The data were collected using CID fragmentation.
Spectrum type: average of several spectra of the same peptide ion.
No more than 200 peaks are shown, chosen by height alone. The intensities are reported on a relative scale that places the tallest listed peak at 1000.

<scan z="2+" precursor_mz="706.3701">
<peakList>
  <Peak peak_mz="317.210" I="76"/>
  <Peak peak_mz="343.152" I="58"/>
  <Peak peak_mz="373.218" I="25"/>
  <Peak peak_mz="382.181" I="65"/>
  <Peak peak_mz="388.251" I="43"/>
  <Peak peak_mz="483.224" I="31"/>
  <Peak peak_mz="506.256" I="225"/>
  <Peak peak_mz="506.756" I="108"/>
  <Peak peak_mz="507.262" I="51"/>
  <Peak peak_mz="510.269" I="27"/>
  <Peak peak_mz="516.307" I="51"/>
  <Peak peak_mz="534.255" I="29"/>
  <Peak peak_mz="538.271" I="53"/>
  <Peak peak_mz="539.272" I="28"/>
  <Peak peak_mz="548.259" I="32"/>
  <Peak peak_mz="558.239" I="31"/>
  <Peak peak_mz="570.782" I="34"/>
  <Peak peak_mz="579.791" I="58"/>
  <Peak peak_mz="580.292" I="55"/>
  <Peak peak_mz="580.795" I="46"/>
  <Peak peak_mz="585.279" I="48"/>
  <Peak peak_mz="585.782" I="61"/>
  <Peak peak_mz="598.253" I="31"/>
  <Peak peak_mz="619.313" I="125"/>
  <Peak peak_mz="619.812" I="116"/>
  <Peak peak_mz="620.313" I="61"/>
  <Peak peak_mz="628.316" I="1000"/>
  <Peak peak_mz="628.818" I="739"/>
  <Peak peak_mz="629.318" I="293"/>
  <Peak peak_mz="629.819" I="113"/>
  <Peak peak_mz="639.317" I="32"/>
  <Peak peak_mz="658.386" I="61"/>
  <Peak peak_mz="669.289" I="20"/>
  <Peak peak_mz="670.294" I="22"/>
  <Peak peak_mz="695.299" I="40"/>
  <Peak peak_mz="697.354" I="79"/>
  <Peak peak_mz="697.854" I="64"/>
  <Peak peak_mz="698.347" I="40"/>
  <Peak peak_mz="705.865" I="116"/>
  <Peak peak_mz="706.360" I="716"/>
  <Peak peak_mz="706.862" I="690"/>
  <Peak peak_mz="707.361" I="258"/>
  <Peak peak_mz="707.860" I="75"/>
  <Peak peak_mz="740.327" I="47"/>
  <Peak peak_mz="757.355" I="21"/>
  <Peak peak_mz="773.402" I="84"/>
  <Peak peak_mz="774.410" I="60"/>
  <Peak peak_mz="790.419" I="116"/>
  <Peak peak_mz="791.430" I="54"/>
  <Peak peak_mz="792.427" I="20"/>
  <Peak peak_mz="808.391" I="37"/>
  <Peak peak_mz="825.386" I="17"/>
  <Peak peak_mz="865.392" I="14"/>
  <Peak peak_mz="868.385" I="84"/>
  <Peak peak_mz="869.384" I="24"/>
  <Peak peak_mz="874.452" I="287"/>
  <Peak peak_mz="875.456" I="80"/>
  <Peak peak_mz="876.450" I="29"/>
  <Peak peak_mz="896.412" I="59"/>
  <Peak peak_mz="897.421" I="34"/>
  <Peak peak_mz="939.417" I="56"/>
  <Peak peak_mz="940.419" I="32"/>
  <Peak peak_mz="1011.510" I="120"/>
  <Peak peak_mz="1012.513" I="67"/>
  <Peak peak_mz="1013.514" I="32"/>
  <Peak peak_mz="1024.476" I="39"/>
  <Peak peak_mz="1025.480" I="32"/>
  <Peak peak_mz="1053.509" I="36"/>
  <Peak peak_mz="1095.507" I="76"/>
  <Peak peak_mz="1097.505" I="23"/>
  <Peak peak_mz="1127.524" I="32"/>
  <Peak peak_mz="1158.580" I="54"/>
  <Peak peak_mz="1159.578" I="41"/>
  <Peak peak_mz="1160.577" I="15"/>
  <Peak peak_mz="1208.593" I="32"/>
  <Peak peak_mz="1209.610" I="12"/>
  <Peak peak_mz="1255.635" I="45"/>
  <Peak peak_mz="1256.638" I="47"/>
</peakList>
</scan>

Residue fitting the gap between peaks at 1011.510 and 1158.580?
The observed gap, 147.070, agrees with the residue mass of phenylalanine (F), 147.068.

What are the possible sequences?
GVPFHTDAAQALGK
Reliability: firm

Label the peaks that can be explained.
ion	m/z
y12 2+	628.316
y12 2+ isotope	628.818
precursor 2+	706.360
precursor 2+ isotope	706.862
y12 2+ 2nd isotope	629.318
y9	874.452
precursor 2+ 2nd isotope	707.361
y10 2+	506.256
y12-H2O 2+	619.313
y10	1011.510
y12-H2O 2+ isotope	619.812
y12 2+ 3rd isotope	629.819
y10 2+ isotope	506.756
y8	773.402
y9 isotope	875.456
precursor-H2O 2+	697.354
y3	317.210
b11	1095.507
precursor 2+ 3rd isotope	707.860
y10 isotope	1012.513
internal PFH	382.181
precursor-H2O 2+ isotope	697.854
y7	658.386
y12-H2O 2+ 2nd isotope	620.313
y8 isotope	774.410
b9	896.412
y11 2+	579.791
y11 2+ isotope	580.292
y11	1158.580
b5	538.271
y5	516.307
y10 2+ 2nd isotope	507.262
y12 isotope	1256.638
y11 2+ 2nd isotope	580.795
y12	1255.635
y4	388.251
y11 isotope	1159.578
precursor-H2O 2+ 2nd isotope	698.347
b10	1024.476
y11-H2O 2+	570.782
b9 isotope	897.421
y10 2nd isotope	1013.514
b11 2+	548.259
b6	639.317
b10 isotope	1025.480
b12	1208.593
internal PFHTD	598.253
internal PFHT	483.224
y9 2nd isotope	876.450
b5 isotope	539.272
a5	510.269
internal PFHTDA	669.289
b8	825.386
y11 2nd isotope	1160.577
b12 isotope	1209.610